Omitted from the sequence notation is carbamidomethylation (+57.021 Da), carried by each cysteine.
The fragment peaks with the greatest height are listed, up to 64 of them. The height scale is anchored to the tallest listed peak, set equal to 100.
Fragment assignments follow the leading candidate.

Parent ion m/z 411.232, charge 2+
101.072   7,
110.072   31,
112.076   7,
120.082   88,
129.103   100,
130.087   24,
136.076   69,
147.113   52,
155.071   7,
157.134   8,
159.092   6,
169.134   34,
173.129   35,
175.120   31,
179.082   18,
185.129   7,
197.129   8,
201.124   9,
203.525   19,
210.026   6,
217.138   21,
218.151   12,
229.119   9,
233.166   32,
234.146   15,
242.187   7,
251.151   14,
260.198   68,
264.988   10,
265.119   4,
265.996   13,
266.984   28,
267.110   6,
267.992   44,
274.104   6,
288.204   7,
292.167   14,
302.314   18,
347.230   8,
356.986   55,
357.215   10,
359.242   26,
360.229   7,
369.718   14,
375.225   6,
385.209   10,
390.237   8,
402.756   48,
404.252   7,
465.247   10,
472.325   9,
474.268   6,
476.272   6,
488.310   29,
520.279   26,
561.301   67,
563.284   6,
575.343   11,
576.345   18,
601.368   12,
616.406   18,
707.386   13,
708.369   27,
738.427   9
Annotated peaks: 175.120 = y(1), 288.204 = y(2), 359.242 = y(3), 474.268 = y(4), 561.301 = y(5), 708.369 = y(6), 233.166 = a(2), 274.104 = int. SDA, 120.082 = Imm-F
Peptide call: LFSDAIR
Posterior probability: 99%
Calculated monoisotopic mass: 820.4443 Da
Backbone bonds with an ion: 6 of 6
Stretches of unproven order: none

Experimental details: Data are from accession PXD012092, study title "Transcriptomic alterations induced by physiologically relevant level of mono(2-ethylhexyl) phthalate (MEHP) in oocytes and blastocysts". Source species: Bos taurus. Recorded for this sample: material: in vitro matured oocytes (pool of 200). Protein cleavage by trypsin. Measured on Q Exactive.